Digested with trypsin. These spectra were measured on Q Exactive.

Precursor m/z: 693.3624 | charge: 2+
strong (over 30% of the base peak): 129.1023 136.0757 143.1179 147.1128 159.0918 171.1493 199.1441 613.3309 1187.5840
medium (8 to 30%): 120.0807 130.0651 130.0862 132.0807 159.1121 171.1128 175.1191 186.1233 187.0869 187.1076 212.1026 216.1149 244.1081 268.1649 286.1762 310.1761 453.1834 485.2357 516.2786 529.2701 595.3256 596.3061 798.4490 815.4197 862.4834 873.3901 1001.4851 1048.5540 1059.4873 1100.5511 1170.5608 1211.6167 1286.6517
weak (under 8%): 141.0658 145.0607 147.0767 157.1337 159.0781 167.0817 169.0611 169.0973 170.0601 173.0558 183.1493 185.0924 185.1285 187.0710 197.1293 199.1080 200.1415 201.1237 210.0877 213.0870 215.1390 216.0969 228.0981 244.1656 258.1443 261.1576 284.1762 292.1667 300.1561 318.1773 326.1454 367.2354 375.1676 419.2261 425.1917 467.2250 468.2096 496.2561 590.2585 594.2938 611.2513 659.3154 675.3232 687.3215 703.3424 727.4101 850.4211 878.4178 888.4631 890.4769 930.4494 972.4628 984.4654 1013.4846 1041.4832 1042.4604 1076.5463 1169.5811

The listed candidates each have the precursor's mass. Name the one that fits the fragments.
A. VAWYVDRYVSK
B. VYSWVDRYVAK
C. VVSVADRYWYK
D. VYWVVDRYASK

C, peptide VVSVADRYWYK.

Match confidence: 0.99
Matched peaks: 129.1023 is y1-H2O, 130.0862 is y1-NH3, 136.0757 is immonium Y, 147.1128 is y1, 159.0781 is internal-AD-CO, 159.0918 is immonium W, 159.1121 is internal-VS-CO, 169.0973 is internal-VS-H2O, 171.1493 is a2, 187.0710 is internal-AD, 187.1076 is internal-VS, 199.1441 is b2, 258.1443 is internal-SVA, 268.1649 is b3-H2O, 286.1762 is b3, 292.1667 is y2-H2O, 310.1761 is y2, 367.2354 is b4-H2O, 496.2561 is y3, 594.2938 is y9²⁺, 659.3154 is y4, 727.4101 is b7, 815.4197 is y5, 862.4834 is a8, 890.4769 is b8, 930.4494 is y6, 984.4654 is y7-NH3, 1001.4851 is y7, 1048.5540 is a9, 1076.5463 is b9, 1100.5511 is y8, 1169.5811 is y9-H2O, 1170.5608 is y9-NH3, 1187.5840 is y9, 1286.6517 is y10
Probably mixed in: GLEGWDGTGGGGSHPNYTNIGKPPTGNK (4+, m/z 692.83): 171.1128 is b2, 261.1576 is y2, 300.1561 is b3, 318.1773 is y3, 419.2261 is y4, 516.2786 is y5, 613.3309 is y6, 798.4490 is y8